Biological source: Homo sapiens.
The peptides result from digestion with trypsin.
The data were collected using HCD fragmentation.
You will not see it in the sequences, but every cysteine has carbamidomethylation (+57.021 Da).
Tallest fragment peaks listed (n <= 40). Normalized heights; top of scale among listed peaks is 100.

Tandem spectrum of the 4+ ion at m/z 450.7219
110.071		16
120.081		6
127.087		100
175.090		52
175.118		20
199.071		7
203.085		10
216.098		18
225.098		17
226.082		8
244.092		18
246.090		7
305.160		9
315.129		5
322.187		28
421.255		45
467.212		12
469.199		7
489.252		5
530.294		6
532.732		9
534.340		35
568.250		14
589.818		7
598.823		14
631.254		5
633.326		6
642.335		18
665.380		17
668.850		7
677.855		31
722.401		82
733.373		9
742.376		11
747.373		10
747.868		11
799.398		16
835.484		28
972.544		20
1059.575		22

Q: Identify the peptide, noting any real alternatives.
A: AMNEASHSHLGMLVFR, probability 0.99

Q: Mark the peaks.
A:
175.12 y1+ +R
322.19 y2+ +F
421.26 y3+ +V
534.34 y4+ +L
665.38 y5+ +M
722.40 y6+ +G
835.48 y7+ +L
972.54 y8+ +H
1059.58 y9+ +S
530.29 y9++
598.82 y10++ +H
642.34 y11++ +S
677.86 y12++ +A
742.38 y13++ +E
799.40 y14++ +N
203.09 b2+ +AM
568.25 b11++
305.16 y2-NH3+
589.82 y10-H2O++
633.33 y11-H2O++
668.85 y12-H2O++
733.37 y13-H2O++
175.09 a2+
216.10 internal NE-CO
225.10 internal SH
226.08 internal NE-H2O
244.09 internal NE
246.09 internal MN
315.13 internal NEA
110.07 Imm-H
120.08 Imm-F

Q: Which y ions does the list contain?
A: y1, y2, y3, y4, y5, y6, y7, y8, y9, y10, y11, y12, y13 and y14.

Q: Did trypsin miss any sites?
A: Zero missed sites.

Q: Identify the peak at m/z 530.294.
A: The peak at m/z 530.294 is the ion y9++, which here means the last 9 residues (SHLGMLVFR), charge 2+.